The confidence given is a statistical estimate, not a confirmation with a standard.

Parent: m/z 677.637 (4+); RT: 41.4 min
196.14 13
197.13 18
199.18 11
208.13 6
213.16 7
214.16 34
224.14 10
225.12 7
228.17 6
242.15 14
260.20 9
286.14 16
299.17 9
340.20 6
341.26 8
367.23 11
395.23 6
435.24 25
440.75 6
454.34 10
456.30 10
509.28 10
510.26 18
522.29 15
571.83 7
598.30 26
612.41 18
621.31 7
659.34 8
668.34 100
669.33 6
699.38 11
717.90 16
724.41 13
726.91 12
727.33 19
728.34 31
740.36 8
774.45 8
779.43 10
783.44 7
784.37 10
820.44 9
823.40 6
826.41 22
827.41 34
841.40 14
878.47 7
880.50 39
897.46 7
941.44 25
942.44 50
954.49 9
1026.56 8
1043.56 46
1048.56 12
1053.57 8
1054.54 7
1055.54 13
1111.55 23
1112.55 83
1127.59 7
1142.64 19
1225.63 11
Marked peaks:
mz,ion
228.17,b2
260.20,y2
286.14,internal VDA
340.20,internal PGGK
341.26,b3
440.75,y8++
454.34,b4
522.29,y9++
571.83,y10++
612.41,b6
699.38,y20+++
717.90,b15-H2O++
724.41,y6
726.91,b15++
774.45,b16-H2O++
880.50,y8
1043.56,y9
1048.56,y20++
1127.59,y22++
1142.64,y10
Best hit: KVIISAPGGKDVDATIVYGVNHNVLK (prob. 90%)
Formula: C122H203N33O36
Calculated mass: 2706.5068 Da
Neutral mass: 2706.519 Da
Order not shown by the fragments: K1-V2, S5-A6, P7-T15, G19-V20, N21-V24, L25-K26

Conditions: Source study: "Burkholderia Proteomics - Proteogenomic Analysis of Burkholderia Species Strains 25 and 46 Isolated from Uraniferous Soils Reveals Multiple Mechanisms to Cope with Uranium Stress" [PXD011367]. Sample: Burkholderia sp. H5.7(2011). Recorded for this sample: strain: SRS-46; genome: SAMN08567954; material: cells; treatment: untreated (no uranium); dose: 0 µM uranium; time: 1 day; medium: 4 M medium with 0.04% yeast extract. The digest was prepared with trypsin. The instrument used was Q Exactive.